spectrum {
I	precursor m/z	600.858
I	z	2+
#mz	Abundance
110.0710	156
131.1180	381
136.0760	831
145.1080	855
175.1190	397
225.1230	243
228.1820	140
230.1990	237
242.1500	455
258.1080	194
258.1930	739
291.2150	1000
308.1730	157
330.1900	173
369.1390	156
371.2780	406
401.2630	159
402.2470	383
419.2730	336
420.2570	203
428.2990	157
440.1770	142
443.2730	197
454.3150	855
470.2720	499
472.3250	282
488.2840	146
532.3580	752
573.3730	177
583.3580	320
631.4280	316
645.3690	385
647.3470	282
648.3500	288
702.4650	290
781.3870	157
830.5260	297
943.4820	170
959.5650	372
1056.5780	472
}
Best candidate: IQEGAAVLQK(+144.10)
Estimated confidence: confident, 99%
Modifications: an iTRAQ 4-plex tag on K10 | Elemental formula: C50[13C]3H93N14[15N]O16 | Monoisotopic mass: 1199.6996 Da | Cleavages seen: 7 of 9 | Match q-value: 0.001 | Protein's organism: Mus musculus | Neutral mass: 1199.701 Da
Marked peaks:
145.1080 → tag ion
225.1230 → b2-NH3+
242.1500 → b2+
258.1080 → internal-EGA
291.2150 → y1+
401.2630 → y2-H2O+
402.2470 → y2-NH3+
419.2730 → y2+
532.3580 → y3+
631.4280 → y4+
702.4650 → y5+
830.5260 → y7+
959.5650 → y8+

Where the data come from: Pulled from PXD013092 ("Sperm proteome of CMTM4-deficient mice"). Sample from Mus musculus. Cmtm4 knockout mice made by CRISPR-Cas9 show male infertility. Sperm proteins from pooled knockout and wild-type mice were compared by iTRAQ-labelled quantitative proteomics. Experimental condition: material: sperm; itraq mix: Cmtm4 knockout and wild type. The proteins were cleaved with trypsin. The data come from Q Exactive.